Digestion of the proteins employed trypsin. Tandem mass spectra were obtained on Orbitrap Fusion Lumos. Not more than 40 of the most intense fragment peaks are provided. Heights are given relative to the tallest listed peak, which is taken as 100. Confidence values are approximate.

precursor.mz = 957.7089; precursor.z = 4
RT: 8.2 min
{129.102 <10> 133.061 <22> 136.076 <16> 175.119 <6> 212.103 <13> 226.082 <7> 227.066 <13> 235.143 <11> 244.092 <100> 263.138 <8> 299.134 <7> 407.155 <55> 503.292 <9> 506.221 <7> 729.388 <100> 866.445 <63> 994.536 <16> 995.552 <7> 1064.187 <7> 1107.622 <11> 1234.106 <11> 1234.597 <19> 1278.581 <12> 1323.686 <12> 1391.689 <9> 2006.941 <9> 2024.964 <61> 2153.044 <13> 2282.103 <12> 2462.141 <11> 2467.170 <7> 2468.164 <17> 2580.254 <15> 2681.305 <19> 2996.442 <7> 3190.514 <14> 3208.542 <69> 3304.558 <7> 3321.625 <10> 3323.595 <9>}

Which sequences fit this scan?
DQYVNPNSQTTLGQEKPSEQEMSEIKHPETINR
ID confidence: firm

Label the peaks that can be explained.
y1	175.119
y4	503.292
y6	729.388
y7	866.445
y8	994.536
y9	1107.622
y11	1323.686
y17	2024.964
y18	2153.044
y19	2282.103
y21	2467.170
y21^2	1234.106
y22	2580.254
y23	2681.305
y24^2	1391.689
y28	3208.542
b2	244.092
b3	407.155
b4	506.221
y17-18	2006.941
y28-18	3190.514
y29-18	3304.558
b2-18	226.082
b2-17	227.066
internal-NP	212.103
internal-YV-28	235.143
internal-YV	263.138
internal-PNS	299.134
Imm-Y	136.076
y21^2 isotope	1234.597
y21 isotope	2468.164

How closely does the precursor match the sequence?
The theoretical m/z is 957.7090, which gives an error of -0.1 ppm.